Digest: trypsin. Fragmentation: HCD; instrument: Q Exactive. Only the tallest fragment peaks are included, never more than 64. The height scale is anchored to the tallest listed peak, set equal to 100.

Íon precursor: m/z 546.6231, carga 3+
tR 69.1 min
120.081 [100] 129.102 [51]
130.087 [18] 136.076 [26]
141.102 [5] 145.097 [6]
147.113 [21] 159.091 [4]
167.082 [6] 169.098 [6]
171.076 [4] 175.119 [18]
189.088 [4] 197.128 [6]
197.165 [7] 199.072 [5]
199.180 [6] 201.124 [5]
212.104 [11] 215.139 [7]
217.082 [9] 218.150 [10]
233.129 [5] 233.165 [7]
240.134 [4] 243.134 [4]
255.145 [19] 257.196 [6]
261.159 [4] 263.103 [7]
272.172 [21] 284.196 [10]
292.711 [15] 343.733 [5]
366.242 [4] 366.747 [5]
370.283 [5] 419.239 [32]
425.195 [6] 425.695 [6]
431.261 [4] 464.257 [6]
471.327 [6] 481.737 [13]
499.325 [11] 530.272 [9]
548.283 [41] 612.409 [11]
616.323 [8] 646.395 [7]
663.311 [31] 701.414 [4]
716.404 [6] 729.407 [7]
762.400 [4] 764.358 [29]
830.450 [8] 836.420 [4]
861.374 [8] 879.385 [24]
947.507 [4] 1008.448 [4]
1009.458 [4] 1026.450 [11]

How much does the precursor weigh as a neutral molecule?
1636.847 Da. Working: subtract the proton mass 1.00728 from the m/z, then multiply by 3.

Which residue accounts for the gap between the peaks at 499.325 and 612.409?
Peak-to-peak difference 113.084; matches leucine or isoleucine (L/I), residue mass 113.084.

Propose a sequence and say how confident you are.
KKEIIFDTDEFPR (prob. 0.99)

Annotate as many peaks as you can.
120.081 (imm(F)); 129.102 (b2^2); 175.119 (y1); 189.088 (int(DT-CO)); 199.072 (int(DT-H2O)); 215.139 (int(EI-CO)); 217.082 (int(DT)); 233.165 (int(IF-CO)); 243.134 (int(EI)); 255.145 (y2-NH3); 257.196 (b2); 261.159 (int(IF)); 263.103 (int(FD)); 272.172 (y2); 419.239 (y3); 471.327 (a4); 499.325 (b4); 530.272 (y4-H2O); 548.283 (y4); 612.409 (b5); 663.311 (y5); 764.358 (y6); 861.374 (y7-H2O); 879.385 (y7); 1008.448 (y8-H2O); 1009.458 (y8-H2O iso1); 1026.450 (y8)

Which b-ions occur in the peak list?
b2, b4 and b5.